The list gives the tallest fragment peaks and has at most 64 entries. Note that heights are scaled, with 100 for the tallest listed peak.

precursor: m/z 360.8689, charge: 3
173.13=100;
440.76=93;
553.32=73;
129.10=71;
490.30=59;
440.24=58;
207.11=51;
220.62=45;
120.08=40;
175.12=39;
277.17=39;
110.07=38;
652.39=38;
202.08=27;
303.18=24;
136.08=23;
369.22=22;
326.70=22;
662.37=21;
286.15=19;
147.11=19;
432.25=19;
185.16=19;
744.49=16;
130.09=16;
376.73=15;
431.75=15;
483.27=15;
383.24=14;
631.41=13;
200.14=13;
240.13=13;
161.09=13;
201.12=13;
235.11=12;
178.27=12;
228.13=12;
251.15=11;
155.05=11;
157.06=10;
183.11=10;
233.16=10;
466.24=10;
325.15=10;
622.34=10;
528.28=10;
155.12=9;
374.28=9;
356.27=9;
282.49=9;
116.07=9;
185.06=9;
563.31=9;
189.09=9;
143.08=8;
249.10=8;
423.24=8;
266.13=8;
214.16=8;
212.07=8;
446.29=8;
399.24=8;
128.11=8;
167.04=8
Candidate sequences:
1. NSNLVIHQR - possible, 50%
2. NSNLVLHQR - possible, 50%
The I/L forms fit the peaks equally well.
Annotated peaks under the best match:
175.12 → y1
303.18 → y2
440.24 → y3
220.62 → y3^2
553.32 → y4
277.17 → y4^2
652.39 → y5
326.70 → y5^2
383.24 → y6^2
202.08 → b2
528.28 → b5
286.15 → y2-17
431.75 → y7-17^2
185.06 → b2-17
110.07 → immonium H

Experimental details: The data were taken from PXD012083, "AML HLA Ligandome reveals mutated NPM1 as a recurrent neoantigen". Material from Homo sapiens was analysed. The sample: clinical group: acute myeloid leukemia; extract: HLA-bound peptides (immunoprecipitation). Enzyme: none (no digestion step). The fragments were produced by HCD.